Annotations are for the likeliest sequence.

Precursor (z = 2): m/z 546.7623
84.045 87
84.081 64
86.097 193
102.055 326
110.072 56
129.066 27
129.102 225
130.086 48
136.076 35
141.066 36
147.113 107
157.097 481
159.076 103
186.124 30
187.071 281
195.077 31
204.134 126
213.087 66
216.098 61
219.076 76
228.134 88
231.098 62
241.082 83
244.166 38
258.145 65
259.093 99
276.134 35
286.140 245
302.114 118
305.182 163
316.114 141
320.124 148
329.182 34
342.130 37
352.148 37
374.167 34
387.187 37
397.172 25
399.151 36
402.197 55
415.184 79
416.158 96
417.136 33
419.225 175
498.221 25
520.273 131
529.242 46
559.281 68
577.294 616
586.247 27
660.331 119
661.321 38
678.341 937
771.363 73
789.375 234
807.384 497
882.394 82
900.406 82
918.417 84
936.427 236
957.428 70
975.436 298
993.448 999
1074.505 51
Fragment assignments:
84.05,Imm-E-H2O
84.08,Imm-K-NH3
102.06,Imm-E
129.10,a2
130.09,y1-NH3
141.07,int TG-H2O
147.11,y1
157.10,b2
159.08,int TG
186.12,y2-H2O
187.07,int GE
204.13,y2
213.09,int ET-H2O
216.10,int TN
231.10,int ET
241.08,int EE-H2O
258.15,a3
259.09,int EE
286.14,b3
305.18,y3
316.11,int GEE
374.17,int TGTN
387.19,a4
397.17,b4-H2O
402.20,y4-NH3
415.18,b4
419.23,y4
498.22,b5-H2O
520.27,y5
559.28,y6-H2O
577.29,y6
660.33,y7-H2O
661.32,y7-NH3
678.34,y7
789.38,y8-H2O
807.38,y8
918.42,y9-H2O
936.43,y9
975.44,y10-H2O
993.45,y10
Top hit: VGEETGTNTGK
ID confidence: 0.99
Molecular formula: C43H73N13O20
Precursor error: +0.5 ppm
Explained intensity: 83%
Protein match: Uncharacterized protein (NVIE_016740, A0A060HS03)
Species: Nitrososphaera viennensis
Measured neutral mass: 1091.510 Da
Peptide ends: one end was not made by the enzyme

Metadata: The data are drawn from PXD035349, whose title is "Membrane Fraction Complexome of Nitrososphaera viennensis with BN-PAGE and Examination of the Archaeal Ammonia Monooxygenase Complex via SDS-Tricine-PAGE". Sample source (organism): Nitrososphaera viennensis EN76. Sample conditions: strain: EN76; material: membrane fraction; medium: freshwater medium with ammonium chloride and pyruvate; setting: continuous bioreactor culture; extract: n-dodecyl-beta-D-maltoside solubilised membrane proteins, gel bands. Peptides were generated by digestion with trypsin. The instrument in this experiment was Q Exactive HF. The peak lists were processed by MaxQuant, which moves fragments of known charge to their 1+ m/z.